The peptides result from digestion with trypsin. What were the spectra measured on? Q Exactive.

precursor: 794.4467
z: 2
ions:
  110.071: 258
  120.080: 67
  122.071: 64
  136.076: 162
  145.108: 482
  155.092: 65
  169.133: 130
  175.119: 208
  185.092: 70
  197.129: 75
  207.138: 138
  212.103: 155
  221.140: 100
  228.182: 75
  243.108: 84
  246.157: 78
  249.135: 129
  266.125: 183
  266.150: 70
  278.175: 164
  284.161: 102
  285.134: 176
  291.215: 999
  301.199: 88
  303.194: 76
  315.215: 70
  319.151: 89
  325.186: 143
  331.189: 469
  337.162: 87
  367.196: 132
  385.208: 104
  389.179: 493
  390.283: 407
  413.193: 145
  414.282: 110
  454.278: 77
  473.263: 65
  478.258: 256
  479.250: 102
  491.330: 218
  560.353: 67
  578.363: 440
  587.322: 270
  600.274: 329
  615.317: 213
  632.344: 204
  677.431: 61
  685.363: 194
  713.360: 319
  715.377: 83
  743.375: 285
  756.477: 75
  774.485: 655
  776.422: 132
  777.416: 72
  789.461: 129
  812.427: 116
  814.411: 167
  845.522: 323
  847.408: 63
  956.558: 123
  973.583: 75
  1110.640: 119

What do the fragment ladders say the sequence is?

From precursor m/z 794.4467 and charge 2+, the neutral mass comes to 1586.879 Da.

The y ions, taken from the C-terminus, build up from water plus a proton (19.018):
y1 291.215: +272.197 = K(+144.10)
y2 390.283: +99.068 = V
y3 491.330: +101.047 = T
y4 578.363: +87.033 = S
y5 677.431: +99.068 = V
y6 774.485: +97.054 = P
y7 845.522: +71.037 = A
y8 973.583: +128.061 = Q
y9 1110.640: +137.057 = H
Last y -> MH+ (whole peptide): 477.25 = possibly F + W, after taking off the terminal +144.10

Start at 1.007 (a proton) and follow the b series from the N-terminus:
b1 331.189: +330.182 = W with the terminal +144.10
b2 478.258: +147.069 = F
b3 615.317: +137.059 = H
b4 743.375: +128.058 = Q
b5 814.411: +71.036 = A

The peptide that matches is (itraq4)-WFHQAPVSTVK(itraq4), with a calculated mass of 1586.881 Da.

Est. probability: 0.99
Fragment ions: imm. H = 110.07; imm. F = 120.08; cleaved tag = 145.11; internal PV-CO = 169.13; internal PV = 197.13; internal HQ = 266.13; internal PVS-H2O = 266.15; internal PVS = 284.16; internal FH = 285.13; y1 = 291.22; a1 = 303.19; b1 = 331.19; internal HQA = 337.16; internal PVST = 385.21; y2 = 390.28; internal FHQ = 413.19; b2 = 478.26; y3 = 491.33; y4-H2O = 560.35; y4 = 578.36; a3 = 587.32; b3 = 615.32; y5 = 677.43; a4 = 715.38; b4 = 743.38; y6-H2O = 756.48; y6 = 774.49; b5 = 814.41; y7 = 845.52; y8-NH3 = 956.56; y8 = 973.58; y9 = 1110.64